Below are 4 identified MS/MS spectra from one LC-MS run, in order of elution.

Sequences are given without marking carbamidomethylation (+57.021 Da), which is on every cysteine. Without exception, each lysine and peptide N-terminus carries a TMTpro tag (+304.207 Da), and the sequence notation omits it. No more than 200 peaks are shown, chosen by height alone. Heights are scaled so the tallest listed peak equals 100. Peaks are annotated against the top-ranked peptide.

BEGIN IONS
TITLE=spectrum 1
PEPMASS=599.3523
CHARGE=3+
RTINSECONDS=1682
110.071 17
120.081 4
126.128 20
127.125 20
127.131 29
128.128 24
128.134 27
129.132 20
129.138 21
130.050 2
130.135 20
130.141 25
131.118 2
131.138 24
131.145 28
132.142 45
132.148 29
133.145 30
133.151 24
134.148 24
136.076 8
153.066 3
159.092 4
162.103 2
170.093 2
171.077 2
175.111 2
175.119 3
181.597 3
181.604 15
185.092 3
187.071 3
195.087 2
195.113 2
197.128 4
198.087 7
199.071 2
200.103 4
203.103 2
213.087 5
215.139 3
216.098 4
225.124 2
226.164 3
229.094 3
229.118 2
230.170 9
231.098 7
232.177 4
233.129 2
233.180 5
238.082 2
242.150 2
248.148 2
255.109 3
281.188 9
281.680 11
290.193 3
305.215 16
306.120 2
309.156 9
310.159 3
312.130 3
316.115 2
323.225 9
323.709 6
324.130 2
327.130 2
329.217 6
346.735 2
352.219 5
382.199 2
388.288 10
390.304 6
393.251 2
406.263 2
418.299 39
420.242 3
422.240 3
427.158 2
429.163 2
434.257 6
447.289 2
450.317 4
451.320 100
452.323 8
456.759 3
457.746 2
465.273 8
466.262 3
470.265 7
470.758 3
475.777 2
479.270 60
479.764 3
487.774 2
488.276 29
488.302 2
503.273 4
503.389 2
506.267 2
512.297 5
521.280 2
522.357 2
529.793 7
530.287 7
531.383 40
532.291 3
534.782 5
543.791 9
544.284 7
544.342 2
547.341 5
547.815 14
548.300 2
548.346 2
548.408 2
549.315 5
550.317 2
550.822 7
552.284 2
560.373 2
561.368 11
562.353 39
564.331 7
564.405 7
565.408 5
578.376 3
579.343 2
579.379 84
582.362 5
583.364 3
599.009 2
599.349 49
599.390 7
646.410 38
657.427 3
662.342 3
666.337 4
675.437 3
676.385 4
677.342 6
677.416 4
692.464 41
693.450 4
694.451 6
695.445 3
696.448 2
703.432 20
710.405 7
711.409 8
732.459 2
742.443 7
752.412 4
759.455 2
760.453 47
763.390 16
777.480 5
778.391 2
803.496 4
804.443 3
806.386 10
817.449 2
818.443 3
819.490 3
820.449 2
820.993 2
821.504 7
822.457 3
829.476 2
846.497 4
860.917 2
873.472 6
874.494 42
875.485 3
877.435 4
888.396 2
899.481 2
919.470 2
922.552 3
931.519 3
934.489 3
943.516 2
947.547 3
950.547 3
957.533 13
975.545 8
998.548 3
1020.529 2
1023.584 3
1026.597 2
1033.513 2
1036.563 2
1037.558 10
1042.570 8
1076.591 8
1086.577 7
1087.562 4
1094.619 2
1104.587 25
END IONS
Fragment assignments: y1 451.320, y1²⁺ 226.164, y2 579.379, y2²⁺ 290.193, y3 692.464, y3²⁺ 346.735, y4 821.504, y5 922.552, b1 418.299, b2 531.383, b3 646.410, b4 703.432, b5 760.453, b6 874.494, b7 975.545, b8 1104.587, y2-H2O 561.368, y2-NH3 562.353, y2-NH3²⁺ 281.680, y3-NH3 675.437, y4-H2O 803.496, y7-NH3 1076.591, b5-H2O 742.443, b7-H2O 957.533, b8-H2O 1086.577, b8-NH3 1087.562, a1 390.304, a2 503.389, a5 732.459, a6 846.497, a7 947.547, precursor³⁺ 599.349, NT-H2O internal 198.087, TE-CO internal 203.103, TE-H2O internal 213.087, NT internal 216.098, GGN internal 229.094, LD internal 229.118, TE internal 231.098, IQ internal 242.150, tag ion 305.215, reporter 126.128, reporter 127.125, reporter 127.131, reporter 128.128, reporter 128.134, reporter 129.132, reporter 129.138, reporter 130.135, reporter 130.141, reporter 131.138, reporter 131.145, reporter 132.142, reporter 132.148, reporter 133.145, reporter 133.151, reporter 134.148, y1 13C 452.323
Best hit: LLDGGNTEIQK
Chance of being right: 0.99

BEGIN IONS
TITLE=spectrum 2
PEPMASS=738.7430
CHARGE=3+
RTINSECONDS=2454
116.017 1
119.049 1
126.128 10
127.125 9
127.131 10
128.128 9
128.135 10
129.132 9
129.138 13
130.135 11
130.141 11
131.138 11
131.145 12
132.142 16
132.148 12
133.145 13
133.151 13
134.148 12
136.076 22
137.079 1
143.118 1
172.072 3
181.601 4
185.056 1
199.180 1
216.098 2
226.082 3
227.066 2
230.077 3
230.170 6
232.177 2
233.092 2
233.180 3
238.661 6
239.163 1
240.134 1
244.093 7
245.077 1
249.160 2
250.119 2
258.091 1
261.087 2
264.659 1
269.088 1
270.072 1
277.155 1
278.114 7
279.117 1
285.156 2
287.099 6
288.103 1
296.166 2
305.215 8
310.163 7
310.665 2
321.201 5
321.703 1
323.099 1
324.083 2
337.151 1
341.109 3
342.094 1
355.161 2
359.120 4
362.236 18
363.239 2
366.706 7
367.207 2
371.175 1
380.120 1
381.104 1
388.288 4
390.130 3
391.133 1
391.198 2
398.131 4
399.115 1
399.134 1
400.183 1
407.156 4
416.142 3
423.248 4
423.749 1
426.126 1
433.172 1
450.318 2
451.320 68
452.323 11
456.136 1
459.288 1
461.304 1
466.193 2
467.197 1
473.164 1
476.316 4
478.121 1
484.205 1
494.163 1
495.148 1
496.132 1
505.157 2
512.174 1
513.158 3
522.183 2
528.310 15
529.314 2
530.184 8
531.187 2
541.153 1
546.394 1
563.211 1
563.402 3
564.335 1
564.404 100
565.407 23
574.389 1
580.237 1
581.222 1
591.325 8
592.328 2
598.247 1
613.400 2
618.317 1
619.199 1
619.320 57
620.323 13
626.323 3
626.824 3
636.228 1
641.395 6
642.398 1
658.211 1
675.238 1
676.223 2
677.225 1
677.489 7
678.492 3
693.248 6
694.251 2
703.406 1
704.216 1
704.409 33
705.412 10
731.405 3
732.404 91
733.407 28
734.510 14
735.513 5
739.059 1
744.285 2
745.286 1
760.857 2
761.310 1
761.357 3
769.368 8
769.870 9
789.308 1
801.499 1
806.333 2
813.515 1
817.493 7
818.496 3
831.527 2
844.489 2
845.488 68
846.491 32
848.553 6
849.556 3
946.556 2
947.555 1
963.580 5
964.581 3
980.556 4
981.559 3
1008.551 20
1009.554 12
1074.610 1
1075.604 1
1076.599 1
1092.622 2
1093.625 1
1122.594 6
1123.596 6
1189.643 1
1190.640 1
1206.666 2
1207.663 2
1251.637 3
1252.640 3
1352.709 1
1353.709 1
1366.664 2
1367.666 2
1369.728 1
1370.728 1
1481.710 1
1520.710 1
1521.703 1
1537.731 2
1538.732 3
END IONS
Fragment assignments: y1 451.320, y2 564.404, y3 677.489, y4 734.510, y5 848.553, y6 963.580, y7 1092.622, y8 1206.666, y9 1369.728, b1 362.236, b2 459.288, b3 619.320, b4 732.404, b5 845.488, b6 1008.551, b7 1122.594, b8 1251.637, b9 1366.664, b11 1537.731, y2-H2O 546.394, y5-NH3 831.527, y6-NH3 946.556, y7-H2O 1074.610, y7-NH3 1075.604, y8-NH3 1189.643, y9-NH3 1352.709, b11-NH3 1520.710, a3 591.325, a4 704.409, a5 817.493, a6 980.556, NG internal 172.072, NE-CO internal 216.098, NE-H2O internal 226.082, ED-H2O internal 227.066, DN internal 230.077, NE internal 244.093, ED internal 245.077, IY-CO internal 249.160, YN-CO internal 250.119, PC internal 258.091, IY internal 277.155, YN internal 278.114, NGI internal 285.156, DNG internal 287.099, NED-H2O internal 341.109, NED internal 359.120, PCI internal 371.175, IYN internal 391.198, DNGI internal 400.183, YNE internal 407.156, EDNG internal 416.142, NEDN internal 473.164, YNED internal 522.183, Imm-Y 136.076, tag ion 305.215, reporter 126.128, reporter 127.125, reporter 127.131, reporter 128.128, reporter 128.135, reporter 129.132, reporter 129.138, reporter 130.135, reporter 130.141, reporter 131.138, reporter 131.145, reporter 132.142, reporter 132.148, reporter 133.145, reporter 133.151, reporter 134.148, Imm-Y 13C 137.079, YN internal 13C 279.117, DNG internal 13C 288.103, b1 13C 363.239, y1 13C 452.323, y2 13C 565.407, a3 13C 592.328, b3 13C 620.323, y3 13C 678.492, a4 13C 705.412, b4 13C 733.407, y4 13C 735.513, a5 13C 818.496, b5 13C 846.491, y5 13C 849.556, y6-NH3 13C 947.555, y6 13C 964.581, a6 13C 981.559, b6 13C 1009.554, y7-NH3 13C 1076.599, y7 13C 1093.625, b7 13C 1123.596, y8-NH3 13C 1190.640, y8 13C 1207.663, b8 13C 1252.640, y9-NH3 13C 1353.709, b9 13C 1367.666, y9 13C 1370.728, b11-NH3 13C 1521.703, b11 13C 1538.732
Best hit: GPCIIYNEDNGIIK
Chance of being right: 0.99

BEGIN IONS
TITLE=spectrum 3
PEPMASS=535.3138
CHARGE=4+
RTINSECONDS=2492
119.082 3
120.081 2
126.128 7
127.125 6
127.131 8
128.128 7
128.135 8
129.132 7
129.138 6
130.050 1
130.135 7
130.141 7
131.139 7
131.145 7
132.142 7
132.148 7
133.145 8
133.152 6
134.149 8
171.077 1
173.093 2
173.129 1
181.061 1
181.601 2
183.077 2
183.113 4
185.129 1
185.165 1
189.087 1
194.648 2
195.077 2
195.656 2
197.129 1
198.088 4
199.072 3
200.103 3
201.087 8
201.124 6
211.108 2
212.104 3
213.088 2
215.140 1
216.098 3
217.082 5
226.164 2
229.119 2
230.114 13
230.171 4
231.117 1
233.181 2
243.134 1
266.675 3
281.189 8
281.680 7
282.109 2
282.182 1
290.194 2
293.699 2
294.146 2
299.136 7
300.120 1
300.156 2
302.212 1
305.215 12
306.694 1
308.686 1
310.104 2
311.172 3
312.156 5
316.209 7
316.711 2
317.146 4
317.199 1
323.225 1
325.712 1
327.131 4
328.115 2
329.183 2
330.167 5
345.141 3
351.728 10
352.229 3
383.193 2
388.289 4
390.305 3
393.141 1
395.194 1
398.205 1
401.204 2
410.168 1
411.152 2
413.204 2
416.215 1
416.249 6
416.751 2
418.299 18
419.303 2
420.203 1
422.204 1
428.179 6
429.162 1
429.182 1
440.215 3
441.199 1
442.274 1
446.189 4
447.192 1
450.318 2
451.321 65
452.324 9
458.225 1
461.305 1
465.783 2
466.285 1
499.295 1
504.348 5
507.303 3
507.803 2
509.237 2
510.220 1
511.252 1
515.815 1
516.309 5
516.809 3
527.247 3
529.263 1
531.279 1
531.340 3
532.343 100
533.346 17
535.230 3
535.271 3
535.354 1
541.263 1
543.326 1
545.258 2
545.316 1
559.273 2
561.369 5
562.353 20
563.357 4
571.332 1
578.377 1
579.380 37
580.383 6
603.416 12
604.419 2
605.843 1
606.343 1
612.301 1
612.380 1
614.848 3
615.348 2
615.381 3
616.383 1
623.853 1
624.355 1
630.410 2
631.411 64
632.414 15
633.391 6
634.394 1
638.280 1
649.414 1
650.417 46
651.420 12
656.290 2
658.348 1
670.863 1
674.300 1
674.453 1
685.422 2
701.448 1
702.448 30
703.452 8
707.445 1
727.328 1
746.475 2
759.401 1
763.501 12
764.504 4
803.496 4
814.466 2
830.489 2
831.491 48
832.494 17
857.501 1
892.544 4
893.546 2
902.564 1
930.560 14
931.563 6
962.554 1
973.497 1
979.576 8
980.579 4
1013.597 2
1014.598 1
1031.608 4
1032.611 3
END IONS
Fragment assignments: y1 451.321, y1²⁺ 226.164, y2 579.380, y2²⁺ 290.194, y3 650.417, y3²⁺ 325.712, y4 763.501, y5 892.544, y6 979.576, b1 418.299, b2 532.343, b3 631.411, b4 702.448, b5 831.491, b6 930.560, b7 1031.608, y2-H2O 561.369, y2-NH3 562.353, y2-NH3²⁺ 281.680, y3-NH3 633.391, y3-NH3²⁺ 317.199, y4-NH3 746.475, y6-NH3 962.554, y7-H2O²⁺ 545.316, b4-NH3 685.422, b5-NH3 814.466, b7-H2O 1013.597, a1 390.305, a2 504.348, a3 603.416, a4 674.453, a5 803.496, a6 902.564, AE-CO internal 173.093, VT-CO internal 173.129, AE-H2O internal 183.077, VT-H2O internal 183.113, IA internal 185.129, SE-CO internal 189.087, QS-H2O internal 198.088, SE-H2O internal 199.072, AQ internal 200.103, AE internal 201.087, VT internal 201.124, EV-H2O internal 211.108, TQ-H2O internal 212.104, EI-CO internal 215.140, QS internal 216.098, SE internal 217.082, EV internal 229.119, TQ internal 230.114, EI internal 243.134, TQS-H2O internal 299.136, VAE internal 300.156, VTQ-H2O internal 311.172, EVT-H2O internal 312.156, TQS internal 317.146, QSE-H2O internal 327.131, VTQ internal 329.183, EVT internal 330.167, QSE internal 345.141, AEVT internal 401.204, VTQS internal 416.215, TQSE internal 446.189, EVTQ internal 458.225, tag ion 305.215, reporter 126.128, reporter 127.125, reporter 127.131, reporter 128.128, reporter 128.135, reporter 129.132, reporter 129.138, reporter 130.135, reporter 130.141, reporter 131.139, reporter 131.145, reporter 132.142, reporter 132.148, reporter 133.145, reporter 133.152, reporter 134.149, TQ internal 13C 231.117, y2-NH3²⁺ 13C 282.182, b1 13C 419.303, TQSE internal 13C 447.192, y1 13C 452.324, b2 13C 533.346, y2-NH3 13C 563.357, y2 13C 580.383, a3 13C 604.419, b3 13C 632.414, y3-NH3 13C 634.394, y3 13C 651.420, b4 13C 703.452, y4 13C 764.504, b5 13C 832.494, y5 13C 893.546, b6 13C 931.563, y6 13C 980.579, b7-H2O 13C 1014.598, b7 13C 1032.611
Best hit: LNVAEVTQSEIAQK
Chance of being right: 0.99

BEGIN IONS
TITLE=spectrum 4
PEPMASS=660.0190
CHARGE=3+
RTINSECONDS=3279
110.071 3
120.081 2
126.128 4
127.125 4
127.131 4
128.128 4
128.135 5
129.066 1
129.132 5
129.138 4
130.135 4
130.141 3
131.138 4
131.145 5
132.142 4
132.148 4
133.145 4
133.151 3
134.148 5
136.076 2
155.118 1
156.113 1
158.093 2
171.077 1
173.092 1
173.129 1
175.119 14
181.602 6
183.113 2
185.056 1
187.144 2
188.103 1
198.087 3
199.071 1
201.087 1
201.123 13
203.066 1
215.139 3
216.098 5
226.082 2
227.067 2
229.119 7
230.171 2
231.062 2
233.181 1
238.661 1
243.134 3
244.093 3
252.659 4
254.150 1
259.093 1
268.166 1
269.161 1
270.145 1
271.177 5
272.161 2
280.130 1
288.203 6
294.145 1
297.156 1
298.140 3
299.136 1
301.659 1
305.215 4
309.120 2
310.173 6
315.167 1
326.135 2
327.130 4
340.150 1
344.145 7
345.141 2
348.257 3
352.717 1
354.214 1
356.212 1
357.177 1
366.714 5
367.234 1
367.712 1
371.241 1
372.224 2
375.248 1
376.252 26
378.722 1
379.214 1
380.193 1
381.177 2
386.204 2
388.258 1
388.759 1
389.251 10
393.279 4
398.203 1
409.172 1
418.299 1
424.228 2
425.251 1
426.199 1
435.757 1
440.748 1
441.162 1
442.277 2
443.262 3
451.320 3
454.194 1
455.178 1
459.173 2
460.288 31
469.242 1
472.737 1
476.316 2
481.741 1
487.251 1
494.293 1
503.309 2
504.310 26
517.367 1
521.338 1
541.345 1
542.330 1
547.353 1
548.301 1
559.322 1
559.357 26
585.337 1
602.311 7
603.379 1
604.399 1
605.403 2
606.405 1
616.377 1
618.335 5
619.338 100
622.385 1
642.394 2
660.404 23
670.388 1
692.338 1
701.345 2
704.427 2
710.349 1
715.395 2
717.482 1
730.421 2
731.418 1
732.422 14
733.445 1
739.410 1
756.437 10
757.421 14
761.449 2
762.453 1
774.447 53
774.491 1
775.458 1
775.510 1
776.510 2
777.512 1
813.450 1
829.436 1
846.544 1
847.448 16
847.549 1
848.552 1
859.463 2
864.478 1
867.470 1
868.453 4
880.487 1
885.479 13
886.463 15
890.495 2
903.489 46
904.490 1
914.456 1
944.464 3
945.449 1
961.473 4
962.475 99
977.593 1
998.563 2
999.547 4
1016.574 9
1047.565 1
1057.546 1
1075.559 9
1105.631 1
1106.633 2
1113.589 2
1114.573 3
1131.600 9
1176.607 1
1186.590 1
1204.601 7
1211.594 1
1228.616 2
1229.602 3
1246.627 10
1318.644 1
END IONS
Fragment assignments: y1 175.119, y2 288.203, y3 389.251, y4 460.288, y5 559.357, y7 774.447, y8 903.489, y9 1016.574, y10 1131.600, y11 1246.627, b1 376.252, b2 504.310, b3 619.338, b4 732.422, b5 847.448, b6 962.475, b7 1075.559, b8 1204.601, b9 1318.644, y1-NH3 158.093, y2-NH3 271.177, y3-H2O 371.241, y3-NH3 372.224, y4-H2O 442.277, y4-NH3 443.262, y5-H2O 541.345, y5-NH3 542.330, y6-H2O 642.394, y7-H2O 756.437, y7-NH3 757.421, y7-H2O²⁺ 378.722, y7-NH3²⁺ 379.214, y8-H2O 885.479, y8-NH3 886.463, y9-H2O 998.563, y9-NH3 999.547, y10-H2O 1113.589, y10-NH3 1114.573, y11-H2O 1228.616, y11-NH3 1229.602, b3-NH3 602.311, b4-NH3 715.395, b5-H2O 829.436, b6-H2O 944.464, b6-NH3 945.449, b7-H2O 1057.546, b8-H2O 1186.590, a1 348.257, a2 476.316, a4 704.427, a7 1047.565, a8 1176.607, AT internal 173.092, TV-CO internal 173.129, TV-H2O internal 183.113, TL-CO internal 187.144, NT-CO internal 188.103, NT-H2O internal 198.087, TV internal 201.123, DD-CO internal 203.066, TL internal 215.139, NT internal 216.098, DL internal 229.119, DD internal 231.062, LE internal 243.134, QD internal 244.093, TVA-H2O internal 254.150, TVA internal 272.161, NTV-H2O internal 297.156, NTV internal 315.167, ENT-H2O internal 327.130, DLD internal 344.145, ENT internal 345.141, QDL internal 357.177, NTVA internal 386.204, DLDD internal 459.173, tag ion 305.215, reporter 126.128, reporter 127.125, reporter 127.131, reporter 128.128, reporter 128.135, reporter 129.132, reporter 129.138, reporter 130.135, reporter 130.141, reporter 131.138, reporter 131.145, reporter 132.142, reporter 132.148, reporter 133.145, reporter 133.151, reporter 134.148, y8 13C 904.490
Best hit: AQDLDDLENTVATLR
Chance of being right: 0.99

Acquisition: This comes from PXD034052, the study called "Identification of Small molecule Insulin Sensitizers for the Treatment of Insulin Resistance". Origin (species): Mus musculus. The enzyme used for digestion was trypsin. MS/MS on Orbitrap Eclipse, fragmentation by HCD.